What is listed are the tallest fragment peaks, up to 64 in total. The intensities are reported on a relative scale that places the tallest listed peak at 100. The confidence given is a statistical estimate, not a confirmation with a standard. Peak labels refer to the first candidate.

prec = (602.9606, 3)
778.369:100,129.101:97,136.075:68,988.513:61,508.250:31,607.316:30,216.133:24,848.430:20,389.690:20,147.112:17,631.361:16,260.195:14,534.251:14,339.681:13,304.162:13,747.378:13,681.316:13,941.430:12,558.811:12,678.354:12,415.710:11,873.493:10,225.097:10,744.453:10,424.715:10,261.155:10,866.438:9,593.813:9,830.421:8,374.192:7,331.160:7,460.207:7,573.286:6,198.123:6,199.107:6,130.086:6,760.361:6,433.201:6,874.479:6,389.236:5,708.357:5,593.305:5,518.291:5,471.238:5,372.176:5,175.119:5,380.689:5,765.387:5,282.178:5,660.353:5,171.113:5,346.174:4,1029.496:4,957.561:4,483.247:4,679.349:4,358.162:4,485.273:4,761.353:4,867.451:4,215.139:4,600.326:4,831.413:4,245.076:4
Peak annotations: 147.112 = y1 | 261.155 = y2 | 433.201 = y4 | 534.251 = y5 | 681.316 = y6 | 778.369 = y7 | 389.690 = y7^2 | 941.430 = y8 | 225.097 = b2 | 508.250 = b5 | 607.316 = b6 | 304.162 = b6^2 | 678.354 = b7 | 339.681 = b7^2 | 765.387 = b8 | 866.438 = b9 | 1029.496 = b10 | 129.101 = y1-18 | 130.086 = y1-17 | 760.361 = y7-18 | 747.378 = b8-18 | 374.192 = b8-18^2 | 848.430 = b9-18 | 424.715 = b9-18^2 | 171.113 = VA internal | 346.174 = PFT internal | 136.075 = immonium Y
Shortlist:
1) HSPSVVASTYPFTGDNK (99%)
Modified residues: none; Molecular formula: C80H119N21O27; Calculated mass: 1805.8584 Da; Error: +0.9 ppm; Share of listed intensity explained: 64%; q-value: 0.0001; Measured neutral mass: 1805.860 Da; Order taken from the database: H1-S2, P3-V5, G14-D15

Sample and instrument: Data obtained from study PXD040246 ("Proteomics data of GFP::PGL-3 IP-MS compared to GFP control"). Derived from Caenorhabditis elegans. Recorded for this sample: material: embryos; treatment: heat stress (26 °C); extract: GFP-Trap immunoprecipitation. Proteins were proteolysed with trypsin. Recorded with HCD fragmentation (instrument: Orbitrap Exploris 480).